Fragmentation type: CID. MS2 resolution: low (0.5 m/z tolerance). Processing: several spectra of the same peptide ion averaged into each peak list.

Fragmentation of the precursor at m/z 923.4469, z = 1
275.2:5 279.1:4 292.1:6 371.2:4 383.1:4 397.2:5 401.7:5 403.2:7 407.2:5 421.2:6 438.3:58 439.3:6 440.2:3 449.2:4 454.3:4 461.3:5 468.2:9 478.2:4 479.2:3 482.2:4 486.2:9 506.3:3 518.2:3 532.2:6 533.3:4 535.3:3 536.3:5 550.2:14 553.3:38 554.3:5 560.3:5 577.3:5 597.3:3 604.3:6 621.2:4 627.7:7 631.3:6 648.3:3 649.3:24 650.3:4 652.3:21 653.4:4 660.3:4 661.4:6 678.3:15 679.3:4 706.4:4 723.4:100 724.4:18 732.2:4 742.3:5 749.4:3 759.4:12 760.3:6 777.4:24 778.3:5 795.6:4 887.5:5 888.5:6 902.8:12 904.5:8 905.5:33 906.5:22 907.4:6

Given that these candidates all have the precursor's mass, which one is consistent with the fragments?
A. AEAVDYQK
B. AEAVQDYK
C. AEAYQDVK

Result: A, AEAVDYQK.

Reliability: near certain, 99%
Marked peaks:
y(6) 723.4
y(3) 438.3
y(4) 553.3
p-H2O 905.5
b(6) 649.3
b(7) 777.4
y(5) 652.3
y(6) iso1 724.4
b(7)-H2O 759.4
b(5)-H2O 468.2
b(5) 486.2
b(7)-H2O iso1 760.3
y(3) iso1 439.3
y(4) iso1 554.3
b(7) iso1 778.3
b(6) iso1 650.3
y(5) iso1 653.4